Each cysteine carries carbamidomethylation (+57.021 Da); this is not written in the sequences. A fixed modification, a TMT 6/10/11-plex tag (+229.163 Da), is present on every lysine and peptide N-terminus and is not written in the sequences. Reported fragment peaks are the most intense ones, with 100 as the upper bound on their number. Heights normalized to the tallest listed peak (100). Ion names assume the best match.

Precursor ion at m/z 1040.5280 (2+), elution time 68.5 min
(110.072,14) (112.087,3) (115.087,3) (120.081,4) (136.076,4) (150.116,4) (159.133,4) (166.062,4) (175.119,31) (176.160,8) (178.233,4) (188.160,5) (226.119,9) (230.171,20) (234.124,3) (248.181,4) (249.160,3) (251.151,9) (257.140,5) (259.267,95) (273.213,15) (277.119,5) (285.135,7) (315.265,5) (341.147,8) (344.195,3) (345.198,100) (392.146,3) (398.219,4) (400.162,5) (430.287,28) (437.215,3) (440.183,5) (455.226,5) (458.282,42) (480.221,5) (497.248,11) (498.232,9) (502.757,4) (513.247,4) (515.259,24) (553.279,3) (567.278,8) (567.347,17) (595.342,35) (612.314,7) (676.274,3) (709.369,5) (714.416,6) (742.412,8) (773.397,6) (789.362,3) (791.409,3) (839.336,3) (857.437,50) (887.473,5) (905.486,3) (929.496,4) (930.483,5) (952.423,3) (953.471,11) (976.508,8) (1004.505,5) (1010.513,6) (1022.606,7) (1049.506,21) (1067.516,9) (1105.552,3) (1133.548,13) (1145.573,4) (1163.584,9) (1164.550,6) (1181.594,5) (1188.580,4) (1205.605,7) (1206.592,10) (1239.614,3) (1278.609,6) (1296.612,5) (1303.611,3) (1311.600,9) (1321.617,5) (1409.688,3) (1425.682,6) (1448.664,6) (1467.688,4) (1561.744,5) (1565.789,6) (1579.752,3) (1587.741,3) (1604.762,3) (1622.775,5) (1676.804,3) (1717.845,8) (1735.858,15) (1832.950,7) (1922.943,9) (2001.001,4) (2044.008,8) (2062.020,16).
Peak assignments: y(1) +R at 175.119 | y(4) +PQD at 515.259 | y(9)++ at 612.314 | y(12) +HFD at 1622.775 | y(13) +I at 1735.858 | b(1) +D at 345.198 | b(2) +I at 458.282 | b(3) +H at 595.342 | b(4) +F at 742.412 | b(5) +D at 857.437 | b(6) +F at 1004.505 | b(7) +E at 1133.548 | b(7)++ at 567.278 | b(8) +Y at 1296.612 | b(9) +L at 1409.688 | b(10) +R at 1565.789 | b(13)++ +PQD at 953.471 | y(4)-H2O at 497.248 | y(4)-NH3 at 498.232 | y(7)-H2O at 929.496 | y(7)-NH3 at 930.483 | y(9)-H2O at 1205.605 | y(9)-NH3 at 1206.592 | y(10)-NH3 at 1321.617 | y(12)-H2O at 1604.762 | y(13)-H2O at 1717.845 | b(8)-H2O at 1278.609 | a(2) at 430.287 | a(3) at 567.347 | a(4) at 714.416 | a(6) at 976.508 | a(7) at 1105.552 | int. PQ at 226.119 | int. IH at 251.151 | int. HF-CO at 257.140 | int. FE at 277.119 | int. HF at 285.135 | int. PQD at 341.147 | int. DFE at 392.146 | int. IHF at 398.219 | int. HFD at 400.162 | int. FEY at 440.183 | int. IHFD at 513.247 | immonium H at 110.072 | immonium R-NH3 at 112.087 | immonium F at 120.081 | immonium Y at 136.076 | whole tag at 230.171
Peptide call: DIHFDFEYLRPQDR - 0.99
PTMs: only the fixed ones
Calculated monoisotopic mass: 2079.0377 Da
Error: +1.8 ppm
Share of listed intensity explained: 62%
Bond coverage: 11 of 13
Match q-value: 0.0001
Neutral mass: 2079.041 Da

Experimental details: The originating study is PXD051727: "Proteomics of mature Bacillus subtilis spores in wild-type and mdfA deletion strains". Biological source: Bacillus subtilis PY79. Experimental condition: strain: PY79; material: mature spores; extract: high pH reversed-phase peptide fraction; fraction: 4. The proteins had been digested by trypsin. Recorded on Orbitrap Fusion.